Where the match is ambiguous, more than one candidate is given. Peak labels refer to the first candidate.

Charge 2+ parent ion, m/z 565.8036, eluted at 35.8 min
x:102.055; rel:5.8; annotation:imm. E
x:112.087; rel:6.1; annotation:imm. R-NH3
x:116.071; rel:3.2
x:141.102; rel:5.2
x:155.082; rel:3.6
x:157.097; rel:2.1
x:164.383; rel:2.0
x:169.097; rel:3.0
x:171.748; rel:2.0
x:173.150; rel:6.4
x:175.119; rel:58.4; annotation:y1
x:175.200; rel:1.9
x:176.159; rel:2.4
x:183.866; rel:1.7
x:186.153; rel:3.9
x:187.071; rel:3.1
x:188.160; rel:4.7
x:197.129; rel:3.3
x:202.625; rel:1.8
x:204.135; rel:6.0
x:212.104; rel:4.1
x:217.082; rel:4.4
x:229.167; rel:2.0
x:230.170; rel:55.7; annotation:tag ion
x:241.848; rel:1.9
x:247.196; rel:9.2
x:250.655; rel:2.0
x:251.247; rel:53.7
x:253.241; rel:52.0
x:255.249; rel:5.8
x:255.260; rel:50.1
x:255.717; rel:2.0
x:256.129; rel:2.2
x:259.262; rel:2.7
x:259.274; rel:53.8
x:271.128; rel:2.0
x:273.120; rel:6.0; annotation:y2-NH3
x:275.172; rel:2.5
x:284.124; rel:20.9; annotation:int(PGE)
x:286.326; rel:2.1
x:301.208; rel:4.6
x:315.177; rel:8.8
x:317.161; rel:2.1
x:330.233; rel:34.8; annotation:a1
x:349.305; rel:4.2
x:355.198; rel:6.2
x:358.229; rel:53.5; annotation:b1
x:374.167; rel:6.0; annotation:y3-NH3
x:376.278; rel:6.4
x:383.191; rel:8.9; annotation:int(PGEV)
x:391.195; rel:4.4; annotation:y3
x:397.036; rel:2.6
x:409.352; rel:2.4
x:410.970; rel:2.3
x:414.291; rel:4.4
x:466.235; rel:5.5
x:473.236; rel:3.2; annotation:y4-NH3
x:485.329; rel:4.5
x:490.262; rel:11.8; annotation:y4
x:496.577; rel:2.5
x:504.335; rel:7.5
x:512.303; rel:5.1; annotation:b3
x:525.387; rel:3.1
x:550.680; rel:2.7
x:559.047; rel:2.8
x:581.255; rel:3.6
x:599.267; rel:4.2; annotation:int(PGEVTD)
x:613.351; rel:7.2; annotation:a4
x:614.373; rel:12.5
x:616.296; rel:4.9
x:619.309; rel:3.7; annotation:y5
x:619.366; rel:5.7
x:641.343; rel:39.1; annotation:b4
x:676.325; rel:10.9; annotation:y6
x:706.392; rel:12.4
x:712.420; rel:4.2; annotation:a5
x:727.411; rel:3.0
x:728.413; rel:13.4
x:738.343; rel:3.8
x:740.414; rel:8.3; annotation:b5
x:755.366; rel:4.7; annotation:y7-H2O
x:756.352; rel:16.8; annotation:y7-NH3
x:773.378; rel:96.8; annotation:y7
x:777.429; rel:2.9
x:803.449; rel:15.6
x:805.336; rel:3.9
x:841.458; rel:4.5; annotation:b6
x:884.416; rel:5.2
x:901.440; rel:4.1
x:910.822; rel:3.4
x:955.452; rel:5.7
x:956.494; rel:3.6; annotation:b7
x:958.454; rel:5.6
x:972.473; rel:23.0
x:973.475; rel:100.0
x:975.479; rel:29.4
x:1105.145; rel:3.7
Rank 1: [+229.1629]-QPGEVTDR
Match confidence: secure, 99%
Formula: C44[13C]4H80N13[15N]O17
Bonds covered: 7 of 7
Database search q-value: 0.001
Measured neutral mass: 1129.593 Da

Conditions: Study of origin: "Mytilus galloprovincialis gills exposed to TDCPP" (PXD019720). Taxonomy: Mytilus galloprovincialis. The sample: run type: fraction series; material: gills; mixed conditions: control, solvent control (acetone) and TDCPP 10 µg/L at 7 and 28 days; extract: high pH reversed-phase peptide fraction; fraction: fraction 1. Digest: trypsin. Mass spectrometer used: LTQ Orbitrap Elite.